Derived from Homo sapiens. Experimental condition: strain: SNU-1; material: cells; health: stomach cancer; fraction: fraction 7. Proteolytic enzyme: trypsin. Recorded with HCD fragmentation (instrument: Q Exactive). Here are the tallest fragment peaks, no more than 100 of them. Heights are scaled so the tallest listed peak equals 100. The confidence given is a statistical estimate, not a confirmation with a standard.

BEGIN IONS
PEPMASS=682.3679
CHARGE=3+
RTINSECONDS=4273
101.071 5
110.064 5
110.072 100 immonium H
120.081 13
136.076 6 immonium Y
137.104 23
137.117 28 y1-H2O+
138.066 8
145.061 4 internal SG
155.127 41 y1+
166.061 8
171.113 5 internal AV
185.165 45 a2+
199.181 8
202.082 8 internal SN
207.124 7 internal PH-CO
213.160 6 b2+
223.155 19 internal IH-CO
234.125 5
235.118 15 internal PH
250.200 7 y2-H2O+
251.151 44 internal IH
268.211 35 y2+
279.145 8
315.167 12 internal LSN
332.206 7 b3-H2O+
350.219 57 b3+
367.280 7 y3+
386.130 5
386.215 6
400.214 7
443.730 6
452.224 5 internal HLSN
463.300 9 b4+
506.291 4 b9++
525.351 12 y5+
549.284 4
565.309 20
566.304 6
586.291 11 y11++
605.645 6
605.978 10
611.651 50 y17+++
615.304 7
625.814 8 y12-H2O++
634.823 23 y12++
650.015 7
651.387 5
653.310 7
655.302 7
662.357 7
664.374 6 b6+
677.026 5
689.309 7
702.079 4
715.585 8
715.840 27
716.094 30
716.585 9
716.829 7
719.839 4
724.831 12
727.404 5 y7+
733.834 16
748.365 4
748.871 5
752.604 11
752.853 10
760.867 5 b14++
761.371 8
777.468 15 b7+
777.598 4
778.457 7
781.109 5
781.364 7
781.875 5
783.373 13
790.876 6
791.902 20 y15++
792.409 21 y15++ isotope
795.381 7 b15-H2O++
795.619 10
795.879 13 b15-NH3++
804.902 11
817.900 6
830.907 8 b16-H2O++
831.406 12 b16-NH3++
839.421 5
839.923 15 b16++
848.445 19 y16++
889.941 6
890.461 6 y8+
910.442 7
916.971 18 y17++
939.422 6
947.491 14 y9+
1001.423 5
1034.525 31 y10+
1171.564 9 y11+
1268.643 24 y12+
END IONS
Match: VIHLSNLPHSGYSDSAVLK(+8)
Match confidence: secure
Monoisotopic mass: 2044.0833 Da | Mass error: -0.7 ppm | Share of listed intensity explained: 64% | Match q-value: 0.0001 | Protein: Matrin-3 (MATR3, P43243) | Neutral mass: 2044.082 Da | Order not shown by the fragments: V1-I2, S5-N6, S13-D14, S15-A16